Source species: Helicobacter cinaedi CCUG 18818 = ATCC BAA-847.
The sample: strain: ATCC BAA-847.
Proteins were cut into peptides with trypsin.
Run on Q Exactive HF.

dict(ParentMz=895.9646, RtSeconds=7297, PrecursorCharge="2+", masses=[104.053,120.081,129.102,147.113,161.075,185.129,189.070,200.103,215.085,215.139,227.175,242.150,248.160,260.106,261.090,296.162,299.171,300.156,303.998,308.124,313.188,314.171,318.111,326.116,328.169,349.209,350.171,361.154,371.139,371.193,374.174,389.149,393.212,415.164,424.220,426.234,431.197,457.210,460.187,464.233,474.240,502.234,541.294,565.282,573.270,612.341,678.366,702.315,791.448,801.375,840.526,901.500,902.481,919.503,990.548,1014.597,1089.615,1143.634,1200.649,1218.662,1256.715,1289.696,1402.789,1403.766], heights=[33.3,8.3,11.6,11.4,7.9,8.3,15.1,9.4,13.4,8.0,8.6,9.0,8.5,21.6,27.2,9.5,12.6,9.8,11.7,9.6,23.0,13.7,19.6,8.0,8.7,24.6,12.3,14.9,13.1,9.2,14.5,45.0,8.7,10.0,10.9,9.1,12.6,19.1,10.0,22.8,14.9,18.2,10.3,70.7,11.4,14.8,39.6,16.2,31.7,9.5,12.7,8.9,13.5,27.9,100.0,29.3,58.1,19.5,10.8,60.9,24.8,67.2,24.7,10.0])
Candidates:
* AGMELAEVAQLITDTTK	confident
Chemical formula: C76H131N19O28S
Theoretical neutral mass: 1789.9132 Da
Precursor mass error: +0.8 ppm
Matched intensity: 79%
Protein match: Flagellar hook-associated protein 2 (fliD, A0AAI8QGX7)
Measured neutral mass: 1789.915 Da
Residues whose order the peaks leave open: A1-M3
Ions assigned: 990.548 is y9; 565.282 is y5; 1289.696 is y12; 1218.662 is y11; 1089.615 is y10; 389.149 is b4; 678.366 is y6; 104.053 is immonium M; 791.448 is y7; 919.503 is y8; 261.090 is int ME; 1402.789 is y13; 349.209 is y3; 313.188 is int AQL; 464.233 is y4; 260.106 is b3; 318.111 is int GME; 502.234 is b5; 702.315 is b7; 189.070 is int GM; 361.154 is a4; 474.240 is a5; 374.174 is int MEL; 314.171 is int ELA; 902.481 is y8-NH3; 371.139 is b4-H2O; 431.197 is int GMEL; 299.171 is int VAQ; 129.102 is y1-H2O; 573.270 is b6; 147.113 is y1; 1200.649 is y11-H2O; 300.156 is int AEV; 801.375 is b8; 296.162 is int ELA-H2O; 200.103 is int AQ; 371.193 is int AEVA; 242.150 is int QL; 901.500 is y8-H2O; 227.175 is int LI; 248.160 is y2; 185.129 is int LA; 215.139 is int IT; 161.075 is int GM-CO